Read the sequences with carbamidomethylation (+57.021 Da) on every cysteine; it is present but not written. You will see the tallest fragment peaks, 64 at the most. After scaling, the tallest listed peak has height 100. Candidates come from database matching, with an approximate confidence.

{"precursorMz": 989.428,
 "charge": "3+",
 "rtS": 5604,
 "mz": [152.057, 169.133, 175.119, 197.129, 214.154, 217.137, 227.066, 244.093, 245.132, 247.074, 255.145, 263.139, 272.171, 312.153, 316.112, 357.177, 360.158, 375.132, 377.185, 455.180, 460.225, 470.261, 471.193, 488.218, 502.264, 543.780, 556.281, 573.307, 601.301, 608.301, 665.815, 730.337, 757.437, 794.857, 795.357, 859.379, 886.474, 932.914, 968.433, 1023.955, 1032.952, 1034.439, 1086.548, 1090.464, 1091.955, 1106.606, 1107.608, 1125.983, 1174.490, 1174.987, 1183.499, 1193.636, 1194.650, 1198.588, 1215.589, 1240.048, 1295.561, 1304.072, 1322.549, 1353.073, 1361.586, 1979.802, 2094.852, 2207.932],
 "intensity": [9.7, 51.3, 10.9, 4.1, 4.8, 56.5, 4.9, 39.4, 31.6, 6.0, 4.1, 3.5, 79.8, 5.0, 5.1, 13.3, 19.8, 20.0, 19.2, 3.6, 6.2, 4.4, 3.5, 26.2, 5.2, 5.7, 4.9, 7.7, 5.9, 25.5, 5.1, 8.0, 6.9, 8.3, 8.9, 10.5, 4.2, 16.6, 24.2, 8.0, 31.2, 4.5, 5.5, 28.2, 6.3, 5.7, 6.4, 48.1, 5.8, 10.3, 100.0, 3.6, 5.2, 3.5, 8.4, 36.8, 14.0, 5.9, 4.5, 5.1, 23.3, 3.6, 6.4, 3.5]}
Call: LMDQIDADEAFEEEDEAEEVRTEPR [high, 99%]
Mods: none; Bond coverage: 20 of 24; Protein: Ribonuclease E (rne, Q5LS75); Organism: Ruegeria pomeroyi; Stretches of unproven order: L1-M2, A17-E18, V20-R21, T22-E23
Fragment annotation: y1 at 175.119, a2 at 217.137, internal DQ at 244.093, b2 at 245.132, internal MD at 247.074, y2-NH3 at 255.145, y2 at 272.171, internal ADE at 316.112, internal DQI at 357.177, b3 at 360.158, internal MDQ at 375.132, a4 at 460.225, b4-NH3 at 471.193, b4 at 488.218, y4 at 502.264, y9(2+) at 543.780, a5 at 573.307, b5 at 601.301, y10(2+) at 608.301, y11(2+) at 665.815, y12(2+) at 730.337, y6 at 757.437, y13(2+) at 794.857, y13(2+) M+1 at 795.357, y14(2+) at 859.379, y7 at 886.474, y15(2+) at 932.914, y16(2+) at 968.433, y17-H2O(2+) at 1023.955, y17(2+) at 1032.952, y9 at 1086.548, y18(2+) at 1090.464, y19(2+) at 1125.983, y20-H2O(2+) at 1174.490, y20-NH3(2+) at 1174.987, y20(2+) at 1183.499, y10 at 1215.589, y21(2+) at 1240.048, y22-NH3(2+) at 1295.561, y22(2+) at 1304.072, y23-NH3(2+) at 1353.073, y23(2+) at 1361.586

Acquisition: The study covers Alteromonas macleodii and Ruegeria pomeroyi DSS-3. Sample details: strain: DSS-3; material: cells; medium: glucose + acetate. Proteolysis was carried out with trypsin. What were the spectra measured on? Orbitrap Fusion.